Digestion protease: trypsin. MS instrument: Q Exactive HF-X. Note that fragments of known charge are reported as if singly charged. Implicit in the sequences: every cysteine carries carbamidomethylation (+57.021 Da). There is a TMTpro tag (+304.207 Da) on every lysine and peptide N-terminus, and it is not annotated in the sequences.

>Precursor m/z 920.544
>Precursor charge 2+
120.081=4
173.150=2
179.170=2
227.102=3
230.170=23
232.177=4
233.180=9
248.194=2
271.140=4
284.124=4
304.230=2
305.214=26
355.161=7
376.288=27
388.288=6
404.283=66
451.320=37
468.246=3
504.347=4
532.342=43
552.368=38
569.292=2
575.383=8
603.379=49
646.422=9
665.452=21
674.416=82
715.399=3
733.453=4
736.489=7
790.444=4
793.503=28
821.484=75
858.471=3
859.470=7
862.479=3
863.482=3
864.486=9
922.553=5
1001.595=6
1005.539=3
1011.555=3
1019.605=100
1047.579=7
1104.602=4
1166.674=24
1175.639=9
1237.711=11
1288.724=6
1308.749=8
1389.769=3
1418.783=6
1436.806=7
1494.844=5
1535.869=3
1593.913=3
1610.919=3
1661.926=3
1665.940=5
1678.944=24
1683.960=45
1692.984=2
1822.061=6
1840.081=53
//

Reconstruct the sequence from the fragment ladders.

The 2+ precursor ion, m/z 920.544, has neutral mass 1839.073 Da.

Start at 19.018 (water plus a proton) and follow the y series from the C-terminus:
y1 451.320: +432.302 = K(+304.21)
y2 552.368: +101.048 = T
y3 665.452: +113.084 = L/I
y4 736.489: +71.037 = A
y5 793.503: +57.014 = G
y6 922.553: +129.050 = E
y7 1019.605: +97.052 = P
y8 1166.674: +147.069 = F
y9 1237.711: +71.037 = A
y10 1308.749: +71.038 = A
y11 1436.806: +128.057 = Q
From the last y ion to the whole peptide (MH+): 403.27 = V with the terminal +304.21

From the N-terminus, the b series, with one proton (1.007) as its origin:
b1 404.283: +403.276 = V with the terminal +304.21
b2 532.342: +128.059 = Q
b3 603.379: +71.037 = A
b4 674.416: +71.037 = A
b5 821.484: +147.068 = F
b7 1047.579: +226.095 = a mass that would fit E + P
b8 1104.602: +57.023 = G
b9 1175.639: +71.037 = A
b10 1288.724: +113.085 = L/I
b11 1389.769: +101.045 = T
What remains between the final b ion and the whole peptide (MH+, less water)? 432.30 = K(+304.21)

For the matched peptide, VQAAFPEGALTK, the calculated mass is 1839.075 Da. The masses do not tell L from I, so that choice is not read from the ladders.

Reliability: 0.99
Annotation:
y1: 451.320
y2: 552.368
y3: 665.452
y4: 736.489
y5: 793.503
y6: 922.553
y7: 1019.605
y8: 1166.674
y9: 1237.711
y10: 1308.749
y11: 1436.806
b1: 404.283
b2: 532.342
b3: 603.379
b4: 674.416
b5: 821.484
b7: 1047.579
b8: 1104.602
b9: 1175.639
b10: 1288.724
b11: 1389.769
y7-H2O: 1001.595
a1: 376.288
a2: 504.347
a3: 575.383
a4: 646.422
parent: 1840.081
int. PE: 227.102
int. QAA: 271.140
int. PEG: 284.124
int. PEGA: 355.161
int. PEGAL: 468.246
int. PEGALT: 569.292
imm(F): 120.081
cleaved tag: 305.214